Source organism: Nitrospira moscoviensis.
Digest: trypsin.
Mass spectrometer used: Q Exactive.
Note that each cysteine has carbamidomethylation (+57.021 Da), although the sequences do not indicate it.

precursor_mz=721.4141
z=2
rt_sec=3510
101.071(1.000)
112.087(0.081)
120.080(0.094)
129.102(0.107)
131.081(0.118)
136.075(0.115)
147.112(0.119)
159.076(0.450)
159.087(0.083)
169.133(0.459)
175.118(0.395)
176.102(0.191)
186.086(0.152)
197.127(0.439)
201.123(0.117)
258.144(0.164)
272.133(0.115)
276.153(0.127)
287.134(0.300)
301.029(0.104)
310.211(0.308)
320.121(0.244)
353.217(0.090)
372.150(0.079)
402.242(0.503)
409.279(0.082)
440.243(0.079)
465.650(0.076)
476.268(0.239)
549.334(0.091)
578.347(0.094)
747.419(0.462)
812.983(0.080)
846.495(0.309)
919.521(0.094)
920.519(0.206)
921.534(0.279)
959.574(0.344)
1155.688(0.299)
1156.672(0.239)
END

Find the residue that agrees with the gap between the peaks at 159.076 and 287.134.
The spacing comes out at 128.058. That corresponds to glutamine (Q), residue mass 128.059.

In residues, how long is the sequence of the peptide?
It contains 14 residues.

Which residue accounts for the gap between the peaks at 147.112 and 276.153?
The gap comes to 129.041. The residue that fits is glutamate (E), residue mass 129.043.

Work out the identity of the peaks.
147.112 is y1 +K; 276.153 is y2 +E; 476.268 is y4 +SI; 747.419 is y7 +GTI; 846.495 is y8 +V; 959.574 is y9 +L; 1155.688 is y11 +PV; 578.347 is y11(2+); 159.076 is b2 +TG; 287.134 is b3 +Q; 129.102 is y1-18; 258.144 is y2-18; 131.081 is a2; 310.211 is int(PVL); 409.279 is int(PVLV); 101.071 is imm Q

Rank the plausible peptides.
TGQPVLVGTISIEK (99%)

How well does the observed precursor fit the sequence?
Calculated m/z 721.4167 implies an error of -3.6 ppm.

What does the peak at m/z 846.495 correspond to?
Ion: y8. m/z: 846.495. Corresponds to the last 8 residues (VGTISIEK), charge 1+.

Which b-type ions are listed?
b2 and b3.

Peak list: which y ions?
y1, y2, y4, y7, y8, y9 and y11.